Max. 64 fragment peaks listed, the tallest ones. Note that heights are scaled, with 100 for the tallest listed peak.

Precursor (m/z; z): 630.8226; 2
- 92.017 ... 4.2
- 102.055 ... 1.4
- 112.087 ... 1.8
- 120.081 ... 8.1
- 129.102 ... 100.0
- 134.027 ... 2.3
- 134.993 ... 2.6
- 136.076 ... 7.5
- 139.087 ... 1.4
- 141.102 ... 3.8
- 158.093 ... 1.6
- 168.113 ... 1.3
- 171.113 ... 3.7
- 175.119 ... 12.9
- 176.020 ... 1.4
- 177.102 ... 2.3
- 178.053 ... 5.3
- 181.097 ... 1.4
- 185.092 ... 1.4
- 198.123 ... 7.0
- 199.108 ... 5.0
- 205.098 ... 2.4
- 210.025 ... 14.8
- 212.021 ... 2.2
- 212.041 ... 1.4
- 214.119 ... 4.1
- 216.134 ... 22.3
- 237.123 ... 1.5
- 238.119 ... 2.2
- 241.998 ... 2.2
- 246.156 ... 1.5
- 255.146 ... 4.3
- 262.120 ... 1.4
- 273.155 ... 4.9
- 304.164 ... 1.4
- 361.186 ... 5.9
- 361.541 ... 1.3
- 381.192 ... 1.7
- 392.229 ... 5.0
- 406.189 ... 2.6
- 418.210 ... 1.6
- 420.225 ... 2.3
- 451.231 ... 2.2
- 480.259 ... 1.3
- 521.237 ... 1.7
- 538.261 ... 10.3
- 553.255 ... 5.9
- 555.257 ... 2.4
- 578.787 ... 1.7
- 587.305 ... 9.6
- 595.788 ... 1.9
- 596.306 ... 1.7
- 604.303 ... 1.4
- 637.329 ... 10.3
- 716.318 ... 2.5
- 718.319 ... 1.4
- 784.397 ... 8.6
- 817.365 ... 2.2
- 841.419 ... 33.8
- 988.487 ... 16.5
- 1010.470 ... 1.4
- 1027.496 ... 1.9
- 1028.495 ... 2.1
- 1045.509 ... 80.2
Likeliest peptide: SKGFGFVSFER
Estimated probability: 99%
Alternatives: none close
PTMs: none; Precursor error: +0.6 ppm; Matched intensity: 57%; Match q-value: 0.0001; Neutral mass: 1259.631 Da
Peak annotations:
y9: 1045.509
y7: 841.419
b2: 216.134
y8: 988.487
y1: 175.119
y5: 637.329
y4: 538.261
y10^2: 587.305
y6: 784.397
immonium F: 120.081
b2-H2O: 198.123
b2-NH3: 199.108
a4: 392.229
b3: 273.155
b3-H2O: 255.146
internal GF: 205.098
internal GF-CO: 177.102
b4: 420.225
y3: 451.231
y9-H2O iso1: 1028.495
y9-H2O: 1027.496
immonium R-NH3: 112.087
y10-NH3^2: 578.787
y4-NH3: 521.237
y1-NH3: 158.093
immonium E: 102.055
internal GFG: 262.120
y2: 304.164

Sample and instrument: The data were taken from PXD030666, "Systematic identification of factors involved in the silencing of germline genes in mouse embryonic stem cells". The sample derives from Mus musculus. The peptides result from digestion with trypsin. The experiment used Q Exactive Plus as its mass spectrometer.